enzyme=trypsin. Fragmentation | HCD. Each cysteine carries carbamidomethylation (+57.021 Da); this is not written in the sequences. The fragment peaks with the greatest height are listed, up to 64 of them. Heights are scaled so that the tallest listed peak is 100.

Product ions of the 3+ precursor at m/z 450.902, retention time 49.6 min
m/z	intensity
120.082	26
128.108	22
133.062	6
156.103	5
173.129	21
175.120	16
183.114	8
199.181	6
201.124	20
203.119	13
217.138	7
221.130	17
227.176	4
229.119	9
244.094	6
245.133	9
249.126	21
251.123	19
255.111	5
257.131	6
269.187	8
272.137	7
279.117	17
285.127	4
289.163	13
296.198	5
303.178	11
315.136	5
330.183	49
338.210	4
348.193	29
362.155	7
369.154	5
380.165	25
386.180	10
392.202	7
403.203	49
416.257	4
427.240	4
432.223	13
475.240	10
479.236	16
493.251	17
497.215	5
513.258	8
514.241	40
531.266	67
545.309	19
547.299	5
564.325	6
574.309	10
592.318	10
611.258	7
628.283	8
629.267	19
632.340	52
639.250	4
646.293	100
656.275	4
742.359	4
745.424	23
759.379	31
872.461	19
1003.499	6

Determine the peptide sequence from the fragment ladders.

A neutral mass of 1349.684 Da follows from the precursor at m/z 450.902 with charge 3+.

The y-ion series, read from the C-terminus, with a start of 19.018 (water plus a proton):
y1 175.120: +156.102 = R
y2 289.163: +114.043 = N
y3 403.203: +114.040 = N
y4 531.266: +128.063 = Q
y5 646.293: +115.027 = D
y6 759.379: +113.086 = L/I
y7 872.461: +113.082 = L/I
y8 1003.499: +131.038 = M
What remains between the final y ion and the whole peptide (MH+)? 347.19 = a gap that this step does not resolve

The b series is read from the N-terminus and starts from a proton (1.007):
b2 201.124: +200.117 = a gap that could be L/I + S, or T + V
b3 348.193: +147.069 = F
b4 479.236: +131.043 = M
b5 592.318: +113.082 = L/I

Partial sequence: <200.117>FMLLDQNNR. Leu and Ile weigh the same, so both are written L.

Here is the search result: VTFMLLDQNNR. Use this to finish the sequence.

The gap of 200.117 is VT, calculated 200.116.
Its calculated mass is 1349.676 Da, and the precursor gives 1349.684.

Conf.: 99%
Marked peaks:
ion	m/z
y1	175.120
y2	289.163
y3	403.203
y4	531.266
y5	646.293
y6	759.379
y7	872.461
y8	1003.499
b2	201.124
b3	348.193
b4	479.236
b5	592.318
y2-17	272.137
y3-17	386.180
y4-18	513.258
y4-17	514.241
y5-18	628.283
y5-17	629.267
y5-17^2+	315.136
y8-18^2+	493.251
b2-18	183.114
b3-18	330.183
b5-18	574.309
a2	173.129
a5	564.325
internal LL-28	199.181
internal ML-28	217.138
internal TF-28	221.130
internal LL	227.176
internal LD	229.119
internal DQ	244.094
internal ML	245.133
internal TF	249.126
internal FM-28	251.123
internal FM	279.117
internal TFM-18	362.155
internal TFM	380.165
internal FML	392.202
imm F	120.082